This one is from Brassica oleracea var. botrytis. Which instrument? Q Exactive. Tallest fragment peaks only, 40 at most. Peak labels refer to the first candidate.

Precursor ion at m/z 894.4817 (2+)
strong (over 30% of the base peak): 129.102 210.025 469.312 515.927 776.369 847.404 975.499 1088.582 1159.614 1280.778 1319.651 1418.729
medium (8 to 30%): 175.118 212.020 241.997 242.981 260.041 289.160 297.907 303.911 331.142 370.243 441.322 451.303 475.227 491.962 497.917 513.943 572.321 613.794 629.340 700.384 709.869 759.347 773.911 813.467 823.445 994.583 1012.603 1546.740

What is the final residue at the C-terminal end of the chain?
R (arginine).

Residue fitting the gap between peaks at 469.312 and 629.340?
Gap of 160.028 observed, consistent with residue mass 160.031 for cysteine (C) with carbamidomethylation.

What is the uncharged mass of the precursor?
From (m/z − 1.00728) × 2 we get 1786.949 Da.

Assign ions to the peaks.
175.12 -> y1+, 289.16 -> y2+, 331.14 -> internal VC(cam)A, 370.24 -> b4+, 441.32 -> a5+, 451.30 -> b5-H2O+, 469.31 -> b5+, 475.23 -> y4+, 629.34 -> b6+, 700.38 -> b7+, 709.87 -> y13++, 759.35 -> y7-NH3+, 773.91 -> y14++, 776.37 -> y7+, 813.47 -> b8+, 847.40 -> y8+, 975.50 -> y9+, 994.58 -> b10-H2O+, 1012.60 -> b10+, 1088.58 -> y10+, 1159.61 -> y11+, 1319.65 -> y12+, 1418.73 -> y13+

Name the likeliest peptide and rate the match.
1. AGIKVC(cam)AIKAPGFGENR: 99%

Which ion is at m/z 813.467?
The identity of the m/z 813.467 peak is b8+: the first 8 residues (AGIKVCAI), charge 1+.

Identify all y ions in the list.
y1, y2, y4, y7, y8, y9, y10, y11, y12, y13 and y14.

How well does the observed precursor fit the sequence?
The deviation from the calculated m/z of 894.4829 is -1.3 ppm.